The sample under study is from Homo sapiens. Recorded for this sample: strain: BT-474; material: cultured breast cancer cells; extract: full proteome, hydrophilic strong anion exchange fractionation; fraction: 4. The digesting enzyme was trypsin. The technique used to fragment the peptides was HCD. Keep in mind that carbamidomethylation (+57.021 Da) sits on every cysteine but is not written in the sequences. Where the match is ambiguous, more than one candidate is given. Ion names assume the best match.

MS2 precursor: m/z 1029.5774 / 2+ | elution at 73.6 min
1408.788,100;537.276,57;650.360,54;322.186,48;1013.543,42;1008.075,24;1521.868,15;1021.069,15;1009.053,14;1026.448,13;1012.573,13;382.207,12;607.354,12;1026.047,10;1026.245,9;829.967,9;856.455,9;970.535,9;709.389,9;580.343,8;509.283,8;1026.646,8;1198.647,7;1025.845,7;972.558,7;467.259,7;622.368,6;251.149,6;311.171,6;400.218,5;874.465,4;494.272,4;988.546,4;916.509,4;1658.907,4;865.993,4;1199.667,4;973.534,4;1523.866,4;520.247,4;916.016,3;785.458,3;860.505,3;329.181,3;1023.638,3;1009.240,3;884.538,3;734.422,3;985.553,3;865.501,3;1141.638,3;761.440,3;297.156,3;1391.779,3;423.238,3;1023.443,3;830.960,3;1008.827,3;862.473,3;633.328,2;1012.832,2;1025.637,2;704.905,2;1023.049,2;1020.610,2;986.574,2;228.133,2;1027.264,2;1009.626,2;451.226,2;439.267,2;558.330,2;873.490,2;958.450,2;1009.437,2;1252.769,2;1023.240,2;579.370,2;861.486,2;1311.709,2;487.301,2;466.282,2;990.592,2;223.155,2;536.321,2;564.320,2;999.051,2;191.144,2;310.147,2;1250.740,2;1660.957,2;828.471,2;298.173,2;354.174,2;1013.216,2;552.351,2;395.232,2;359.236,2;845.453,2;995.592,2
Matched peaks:
internal-HL-CO: 223.155
b2: 228.133
internal-HL: 251.149
b3-H2O: 311.171
internal-AHL: 322.186
b3: 329.181
y3: 359.236
b4-H2O: 382.207
b4: 400.218
y4: 487.301
a5: 509.283
b5: 537.276
y5: 558.330
a6: 622.368
b6: 650.360
y13^2: 704.905
y14^2: 761.440
y7: 785.458
y15^2: 829.967
b8: 860.505
y16^2: 865.501
y8: 884.538
y17^2: 916.016
y17^2 13C: 916.509
y18^2: 972.558
precursor-NH3^2: 1021.069
y10: 1141.638
y11: 1198.647
y13-NH3: 1391.779
y13: 1408.788
y14: 1521.868
y15: 1658.907
Best hit: [+43.0058]-ALTAHLPLGQEVNLAQLAR
ID confidence: 98%
Mods: carbamylation on the N-terminus | Precursor mass error: +1.0 ppm | Organism: Homo sapiens | Precursor neutral mass: 2057.140 Da